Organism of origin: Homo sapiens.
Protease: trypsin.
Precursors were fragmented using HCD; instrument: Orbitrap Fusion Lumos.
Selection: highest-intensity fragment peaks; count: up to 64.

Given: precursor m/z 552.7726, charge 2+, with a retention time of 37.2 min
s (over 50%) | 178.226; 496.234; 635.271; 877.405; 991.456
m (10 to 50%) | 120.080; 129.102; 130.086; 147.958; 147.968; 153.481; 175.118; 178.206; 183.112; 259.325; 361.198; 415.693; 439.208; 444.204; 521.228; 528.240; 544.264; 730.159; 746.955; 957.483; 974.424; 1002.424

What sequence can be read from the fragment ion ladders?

A precursor at m/z 552.7726 with charge 2+ means a neutral mass of 1103.531 Da.

y-ion series, C-terminus onward, starting at 19.018 (water plus a proton):
y1 175.118: +156.100 = R
y2 361.198: +186.080 = W
y3 521.228: +160.030 = C(+57.02)
y4 635.271: +114.043 = N
y ion 877.405: +242.134 = possibly E + L/I, or K + N (order not shown)
y ion 991.456: +114.051 = N
Gap between the last y ion and the whole peptide (MH+): 113.08 = L/I

Partial sequence: LN[242.134]NC[Carbamidomethyl]WR. L is written for L/I.

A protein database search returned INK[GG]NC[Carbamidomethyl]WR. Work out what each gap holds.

242.134 = K[GG] (calculated 242.138)
Peptide mass: 1103.529 Da (calculated).

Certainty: confident
Interpreted peaks: 175.118 (y1), 361.198 (y2), 439.208 (y5++), 496.234 (y6++), 521.228 (y3), 544.264 (p-NH3++), 635.271 (y4), 877.405 (y5), 974.424 (y6-NH3), 991.456 (y6)